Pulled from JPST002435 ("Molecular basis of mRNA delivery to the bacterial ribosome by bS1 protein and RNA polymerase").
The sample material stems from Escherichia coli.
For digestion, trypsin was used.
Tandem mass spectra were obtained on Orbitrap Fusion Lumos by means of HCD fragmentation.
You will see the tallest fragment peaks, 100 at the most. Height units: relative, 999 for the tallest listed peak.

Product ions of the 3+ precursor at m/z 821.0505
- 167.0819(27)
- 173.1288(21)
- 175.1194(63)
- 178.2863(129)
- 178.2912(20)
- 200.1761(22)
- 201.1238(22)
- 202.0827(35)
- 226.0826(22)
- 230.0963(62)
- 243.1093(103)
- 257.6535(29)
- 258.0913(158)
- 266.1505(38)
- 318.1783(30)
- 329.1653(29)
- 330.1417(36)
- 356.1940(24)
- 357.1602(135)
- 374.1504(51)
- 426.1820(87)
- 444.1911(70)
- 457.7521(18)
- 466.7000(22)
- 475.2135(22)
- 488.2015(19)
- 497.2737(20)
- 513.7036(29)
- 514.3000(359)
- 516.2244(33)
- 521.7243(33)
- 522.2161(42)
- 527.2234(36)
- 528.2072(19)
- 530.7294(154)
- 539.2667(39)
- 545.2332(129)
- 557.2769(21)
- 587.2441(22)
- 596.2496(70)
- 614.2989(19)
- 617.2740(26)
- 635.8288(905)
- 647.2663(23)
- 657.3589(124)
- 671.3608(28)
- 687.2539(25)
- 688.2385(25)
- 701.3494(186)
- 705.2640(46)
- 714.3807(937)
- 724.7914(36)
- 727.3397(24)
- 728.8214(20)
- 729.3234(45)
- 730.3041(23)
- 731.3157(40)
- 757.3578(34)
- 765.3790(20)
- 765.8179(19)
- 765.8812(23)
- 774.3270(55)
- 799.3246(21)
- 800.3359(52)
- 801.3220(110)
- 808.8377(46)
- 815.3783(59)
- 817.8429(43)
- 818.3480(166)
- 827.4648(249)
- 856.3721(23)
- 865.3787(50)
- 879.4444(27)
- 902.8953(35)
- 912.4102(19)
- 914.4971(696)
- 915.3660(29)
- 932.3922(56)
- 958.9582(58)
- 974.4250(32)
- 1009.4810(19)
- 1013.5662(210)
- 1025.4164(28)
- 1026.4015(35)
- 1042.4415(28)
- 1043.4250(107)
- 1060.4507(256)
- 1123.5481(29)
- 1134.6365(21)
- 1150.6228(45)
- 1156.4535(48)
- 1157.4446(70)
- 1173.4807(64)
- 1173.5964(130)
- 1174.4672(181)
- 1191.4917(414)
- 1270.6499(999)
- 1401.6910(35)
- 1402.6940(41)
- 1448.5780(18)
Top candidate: SNQNTC[Carbamidomethyl]INQMPC[Carbamidomethyl]VSLGE[Methyl]PVE[Methyl]R
Confidence in the match: very likely
Modified residues: carbamidomethylation on C6, carbamidomethylation on C12, methylation on E17 and methylation on E20
Theoretical neutral mass: 2460.1196 Da
Precursor mass error: +4.1 ppm
Matched intensity: 82%
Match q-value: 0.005
Protein match: DNA-directed RNA polymerase subunit beta (rpoB, P0A8V4)
Location: 759-779
Organism: Escherichia coli
Measured neutral mass: 2460.130 Da
Order taken from the database: S1-N2, P18-V19
Assignments: {"y1": 175.1194, "y2": 318.1783, "y4": 514.3000, "y4^2": 257.6535, "y5": 657.3589, "y6": 714.3807, "y7": 827.4648, "y8": 914.4971, "y8^2": 457.7521, "y9": 1013.5662, "y10": 1173.5964, "y11": 1270.6499, "y11^2": 635.8288, "y12": 1401.6910, "y12^2": 701.3494, "y13^2": 765.3790, "y16^2": 958.9582, "y17^2": 1009.4810, "b2": 202.0827, "b3": 330.1417, "b5": 545.2332, "b6": 705.2640, "b7": 818.3480, "b8": 932.3922, "b9": 1060.4507, "b10": 1191.4917, "b12": 1448.5780, "y4-NH3": 497.2737, "b5-H2O": 527.2234, "b5-NH3": 528.2072, "b6-H2O": 687.2539, "b6-NH3": 688.2385, "b7-H2O": 800.3359, "b7-NH3": 801.3220, "b8-NH3": 915.3660, "b9-H2O": 1042.4415, "b9-NH3": 1043.4250, "b10-H2O": 1173.4807, "b10-NH3": 1174.4672, "p-NH3^3": 815.3783, "internal SL-CO": 173.1288, "internal SL": 201.1238, "internal PC[Carbamidomethyl]-CO": 230.0963, "internal NQ": 243.1093, "internal PC[Carbamidomethyl]": 258.0913, "internal INQ": 356.1940, "internal QMP": 357.1602, "internal NQM": 374.1504, "internal PC[Carbamidomethyl]VS": 444.1911, "internal MPC[Carbamidomethyl]V": 488.2015, "internal C[Carbamidomethyl]INQ": 516.2244, "internal PC[Carbamidomethyl]VSL": 557.2769, "internal PC[Carbamidomethyl]VSLG": 614.2989, "y13^2 isotope": 765.8812, "y12 isotope": 1402.6940}